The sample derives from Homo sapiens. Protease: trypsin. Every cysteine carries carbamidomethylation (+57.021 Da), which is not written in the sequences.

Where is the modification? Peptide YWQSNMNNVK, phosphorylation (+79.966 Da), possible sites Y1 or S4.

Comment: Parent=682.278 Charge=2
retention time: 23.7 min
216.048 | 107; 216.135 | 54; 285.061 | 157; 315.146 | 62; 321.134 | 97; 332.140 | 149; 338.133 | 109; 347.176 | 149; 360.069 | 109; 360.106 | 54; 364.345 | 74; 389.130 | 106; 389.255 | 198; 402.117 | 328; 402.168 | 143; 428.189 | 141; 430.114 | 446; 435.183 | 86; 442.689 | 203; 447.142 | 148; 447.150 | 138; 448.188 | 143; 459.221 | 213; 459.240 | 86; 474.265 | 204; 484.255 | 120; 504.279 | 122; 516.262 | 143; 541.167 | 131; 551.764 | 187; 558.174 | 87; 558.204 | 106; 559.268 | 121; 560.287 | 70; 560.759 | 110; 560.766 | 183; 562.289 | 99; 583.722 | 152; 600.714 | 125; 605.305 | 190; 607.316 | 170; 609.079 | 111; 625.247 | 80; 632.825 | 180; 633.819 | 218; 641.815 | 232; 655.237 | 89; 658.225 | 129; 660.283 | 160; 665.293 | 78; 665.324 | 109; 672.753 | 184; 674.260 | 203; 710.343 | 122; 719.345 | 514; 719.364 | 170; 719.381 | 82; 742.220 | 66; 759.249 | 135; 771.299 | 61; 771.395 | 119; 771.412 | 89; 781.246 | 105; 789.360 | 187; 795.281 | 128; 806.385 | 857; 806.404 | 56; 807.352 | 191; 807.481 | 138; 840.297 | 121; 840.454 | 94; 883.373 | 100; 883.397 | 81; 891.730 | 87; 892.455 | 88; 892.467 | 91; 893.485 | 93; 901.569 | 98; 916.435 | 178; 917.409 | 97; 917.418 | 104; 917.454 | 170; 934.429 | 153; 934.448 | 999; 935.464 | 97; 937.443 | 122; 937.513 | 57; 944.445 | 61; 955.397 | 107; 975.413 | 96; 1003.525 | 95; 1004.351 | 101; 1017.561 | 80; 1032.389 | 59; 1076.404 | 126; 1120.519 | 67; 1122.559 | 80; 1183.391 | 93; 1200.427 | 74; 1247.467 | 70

A modification at Y1 accounts for b2 at 430.114, y7 at 806.385 and y8 at 934.448, whereas one at S4 does not. The modification is on Y1: Y[Phospho]WQSNMNNVK.

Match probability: 99%
What each peak is: 934.448 = y8 | 806.385 = y7 | 719.345 = y6 | 430.114 = b2 | 402.117 = a2 | 474.265 = y4 | 605.305 = y5 | 551.764 = y9-H2O++ | 789.360 = y7-NH3 | 560.766 = y9++ | 916.435 = y8-H2O | 759.249 = b5 | 917.418 = y8-NH3 | 1004.351 = b7 | 558.174 = b3 | 1200.427 = b9-NH3 | 1120.519 = y9 | 742.220 = b5-NH3